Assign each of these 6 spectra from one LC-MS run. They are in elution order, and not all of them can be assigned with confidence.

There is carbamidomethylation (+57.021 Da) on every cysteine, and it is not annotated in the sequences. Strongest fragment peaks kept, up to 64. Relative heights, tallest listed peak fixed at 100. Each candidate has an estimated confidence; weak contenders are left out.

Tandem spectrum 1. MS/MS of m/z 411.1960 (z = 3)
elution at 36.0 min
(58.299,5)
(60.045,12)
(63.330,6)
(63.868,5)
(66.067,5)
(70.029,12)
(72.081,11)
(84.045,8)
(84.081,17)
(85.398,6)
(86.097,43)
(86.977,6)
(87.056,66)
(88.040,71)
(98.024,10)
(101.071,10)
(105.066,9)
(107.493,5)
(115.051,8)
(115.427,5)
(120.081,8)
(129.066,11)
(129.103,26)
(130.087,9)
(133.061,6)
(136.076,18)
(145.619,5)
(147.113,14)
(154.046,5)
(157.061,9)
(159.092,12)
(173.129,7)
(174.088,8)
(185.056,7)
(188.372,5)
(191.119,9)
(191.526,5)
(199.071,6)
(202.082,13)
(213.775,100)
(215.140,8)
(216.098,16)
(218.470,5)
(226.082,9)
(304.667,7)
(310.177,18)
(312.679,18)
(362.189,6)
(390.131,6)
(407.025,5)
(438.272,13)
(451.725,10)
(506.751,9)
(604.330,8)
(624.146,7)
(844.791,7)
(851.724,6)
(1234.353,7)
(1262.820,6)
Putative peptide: NSQYDWKYK, firm, 99%
Precursor mass error: -0.6 ppm | Cleavages seen: 6 of 8 | From protein: Glucose-methanol-choline oxidoreductase (CNAG_05258, J9VS38) | Organism: Cryptococcus neoformans | Observed mass: 1230.566 Da
Peak annotations: 60.045: Imm-S | 84.045: Imm-Q-NH3 | 84.081: Imm-K-NH3 | 87.056: a1 | 88.040: Imm-D | 101.071: Imm-Q | 129.103: y1-H2O | 130.087: y1-NH3 | 136.076: Imm-Y | 147.113: y1 | 159.092: Imm-W | 174.088: a2 | 185.056: b2-NH3 | 202.082: b2 | 310.177: y2 | 312.679: y4^2 | 438.272: y3 | 451.725: y6^2 | 506.751: y7-H2O^2

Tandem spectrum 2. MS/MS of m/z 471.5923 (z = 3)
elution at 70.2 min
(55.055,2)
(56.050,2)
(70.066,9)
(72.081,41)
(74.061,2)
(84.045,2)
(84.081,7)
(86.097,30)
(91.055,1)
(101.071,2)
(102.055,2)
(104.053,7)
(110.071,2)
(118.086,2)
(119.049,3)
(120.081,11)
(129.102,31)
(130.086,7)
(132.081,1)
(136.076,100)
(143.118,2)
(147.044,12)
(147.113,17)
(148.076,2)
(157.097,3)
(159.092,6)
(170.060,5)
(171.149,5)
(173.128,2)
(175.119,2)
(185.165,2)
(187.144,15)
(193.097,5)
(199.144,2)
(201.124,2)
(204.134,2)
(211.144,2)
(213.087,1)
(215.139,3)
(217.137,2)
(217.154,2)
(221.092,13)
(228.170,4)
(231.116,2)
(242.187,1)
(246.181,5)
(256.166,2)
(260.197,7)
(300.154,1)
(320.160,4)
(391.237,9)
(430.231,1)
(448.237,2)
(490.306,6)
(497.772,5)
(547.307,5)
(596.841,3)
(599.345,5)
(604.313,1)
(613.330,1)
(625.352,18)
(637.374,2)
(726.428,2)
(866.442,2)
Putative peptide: YGVVKNDFVMIK, firm, 99%
Precursor mass error: +1.2 ppm | Cleavages seen: 10 of 11 | From protein: Large subunit ribosomal protein L3 (CNAG_01884, J9VXE8) | Organism: Cryptococcus neoformans | Observed mass: 1411.755 Da
Peak annotations: 72.081: Imm-V | 74.061: y1^2 | 84.081: Imm-K-NH3 | 86.097: Imm-L/I | 104.053: Imm-M | 120.081: Imm-F | 129.102: y1-H2O | 130.086: y1-NH3 | 136.076: Imm-Y | 147.113: y1 | 157.097: int. GV | 171.149: int. VV-CO | 193.097: a2 | 199.144: int. VV | 221.092: b2 | 228.170: int. VK | 231.116: int. VM | 242.187: y2-H2O | 256.166: int. GVV | 260.197: y2 | 320.160: b3 | 391.237: y3 | 490.306: y4 | 497.772: y8^2 | 547.307: y9^2 | 596.841: y10^2 | 625.352: y11^2 | 637.374: y5 | 866.442: y7

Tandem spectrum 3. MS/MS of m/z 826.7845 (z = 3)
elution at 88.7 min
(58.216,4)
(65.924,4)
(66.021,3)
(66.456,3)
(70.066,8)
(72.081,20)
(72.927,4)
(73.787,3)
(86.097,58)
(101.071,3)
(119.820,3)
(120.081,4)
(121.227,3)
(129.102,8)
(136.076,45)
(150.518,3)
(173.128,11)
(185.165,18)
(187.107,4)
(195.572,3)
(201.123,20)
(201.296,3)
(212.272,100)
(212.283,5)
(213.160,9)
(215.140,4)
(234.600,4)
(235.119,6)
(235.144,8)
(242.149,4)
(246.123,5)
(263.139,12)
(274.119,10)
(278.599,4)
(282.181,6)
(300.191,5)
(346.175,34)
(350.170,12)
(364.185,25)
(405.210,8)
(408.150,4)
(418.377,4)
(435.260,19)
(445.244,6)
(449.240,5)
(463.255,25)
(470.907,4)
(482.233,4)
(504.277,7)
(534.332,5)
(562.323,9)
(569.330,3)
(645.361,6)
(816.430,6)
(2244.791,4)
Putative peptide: LSYVVTLAPHQLSTDLHVVNSGK, good, 90%
Precursor mass error: +1.6 ppm | Cleavages seen: 7 of 22 | From protein: Glucose-6-phosphate 1-epimerase (CNAG_07559, J9VQU0) | Organism: Cryptococcus neoformans | Observed mass: 2477.332 Da
Peak annotations: 70.066: Imm-P | 72.081: Imm-V | 86.097: Imm-L/I | 101.071: Imm-Q | 129.102: y1-H2O | 136.076: Imm-Y | 173.128: a2 | 187.107: y2-NH3 | 201.123: b2 | 215.140: int. TL | 235.119: int. PH | 235.144: int. YV-CO | 242.149: int. QL | 263.139: int. YV | 282.181: int. LAP | 300.191: int. VVT | 346.175: b3-H2O | 350.170: int. SYV | 364.185: b3 | 405.210: y4 | 435.260: a4 | 445.244: b4-H2O | 449.240: int. SYVV | 463.255: b4 | 504.277: y5 | 534.332: a5 | 562.323: b5 | 645.361: b6-H2O | 816.430: y15^2

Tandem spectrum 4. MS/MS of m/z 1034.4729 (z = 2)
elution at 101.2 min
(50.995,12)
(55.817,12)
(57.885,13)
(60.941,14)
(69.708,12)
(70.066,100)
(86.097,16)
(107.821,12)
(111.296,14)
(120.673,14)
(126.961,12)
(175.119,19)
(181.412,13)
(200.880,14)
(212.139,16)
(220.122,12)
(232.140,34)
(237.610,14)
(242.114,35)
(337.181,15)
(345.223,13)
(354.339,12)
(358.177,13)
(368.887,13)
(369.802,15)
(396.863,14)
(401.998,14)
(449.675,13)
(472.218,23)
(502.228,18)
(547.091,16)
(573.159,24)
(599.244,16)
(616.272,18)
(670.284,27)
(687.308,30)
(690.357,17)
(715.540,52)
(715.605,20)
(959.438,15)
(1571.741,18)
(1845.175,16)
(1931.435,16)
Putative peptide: SGPPYNAWGLYGSEDELGR, good, 90%
Precursor mass error: -1.0 ppm | Cleavages seen: 7 of 18 | From protein: Cyclase (CNAG_00011, J9VHQ6) | Organism: Cryptococcus neoformans | Observed mass: 2066.931 Da
Peak annotations: 70.066: Imm-P | 86.097: Imm-L/I | 175.119: y1 | 232.140: y2 | 242.114: b3 | 345.223: y3 | 358.177: int. PPY | 472.218: int. PPYN | 502.228: b5 | 599.244: b6-NH3 | 616.272: b6 | 670.284: b7-NH3 | 687.308: b7

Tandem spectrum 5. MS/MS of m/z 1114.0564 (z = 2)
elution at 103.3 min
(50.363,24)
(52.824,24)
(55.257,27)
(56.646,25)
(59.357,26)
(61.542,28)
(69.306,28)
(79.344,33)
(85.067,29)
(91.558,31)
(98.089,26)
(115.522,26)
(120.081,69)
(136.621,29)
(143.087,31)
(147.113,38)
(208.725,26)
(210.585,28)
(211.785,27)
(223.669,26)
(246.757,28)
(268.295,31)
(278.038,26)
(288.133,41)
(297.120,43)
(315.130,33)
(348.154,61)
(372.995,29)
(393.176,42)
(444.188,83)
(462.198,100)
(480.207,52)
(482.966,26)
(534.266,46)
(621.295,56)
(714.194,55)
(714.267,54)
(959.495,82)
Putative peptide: GTFSSPYSLGTAVPIQSGGSWK, good, 90%
Precursor mass error: +1.1 ppm | Cleavages seen: 6 of 21 | From protein: Glucosidase II subunit alpha (CNAG_04033, J9VH90) | Organism: Cryptococcus neoformans | Observed mass: 2226.098 Da
Peak annotations: 120.081: Imm-F | 147.113: y1 | 288.133: b3-H2O | 348.154: int. SPY | 393.176: b4 | 462.198: b5-H2O | 480.207: b5 | 534.266: y5 | 621.295: y6 | 959.495: y9

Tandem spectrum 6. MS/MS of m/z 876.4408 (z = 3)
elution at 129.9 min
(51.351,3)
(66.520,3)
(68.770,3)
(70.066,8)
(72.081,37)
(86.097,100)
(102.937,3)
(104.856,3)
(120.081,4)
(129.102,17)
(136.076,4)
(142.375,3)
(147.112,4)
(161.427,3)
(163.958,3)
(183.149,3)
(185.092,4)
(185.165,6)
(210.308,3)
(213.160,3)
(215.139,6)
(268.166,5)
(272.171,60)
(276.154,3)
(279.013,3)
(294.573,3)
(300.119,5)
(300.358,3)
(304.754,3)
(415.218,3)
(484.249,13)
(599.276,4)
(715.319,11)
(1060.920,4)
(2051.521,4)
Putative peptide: KIDIDALDEDVLLPSDLYDPDPR, tentative, 60%
Observed mass: 2626.301 Da
Peak annotations: 70.066: Imm-P | 72.081: Imm-V | 86.097: Imm-L/I | 136.076: Imm-Y | 185.092: int. PS | 185.165: int. VL-CO | 213.160: int. VL | 272.171: y2 | 300.119: int. PSD | 484.249: y4 | 599.276: y5

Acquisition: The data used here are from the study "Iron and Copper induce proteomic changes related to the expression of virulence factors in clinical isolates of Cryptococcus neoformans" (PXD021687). Sample source (organism): Cryptococcus neoformans VNI. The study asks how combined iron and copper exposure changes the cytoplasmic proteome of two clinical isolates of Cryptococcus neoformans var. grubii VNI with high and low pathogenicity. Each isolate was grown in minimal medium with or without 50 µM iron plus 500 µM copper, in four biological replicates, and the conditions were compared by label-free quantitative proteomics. Cells were broken by bead beating in lysis buffer and the cytoplasmic extract was cleaned on a concentrator gel. Proteins were reduced, alkylated and digested in-gel with trypsin. Label-free nanoLC-MS/MS was run on an EASY-nLC1000 with a Q Exactive HF. Conditions of this sample: strain: clinical isolate 2807 (VNI); material: cytoplasmic protein extract of yeast cells; medium: minimal medium. Enzyme: trypsin. The instrument was Q Exactive HF.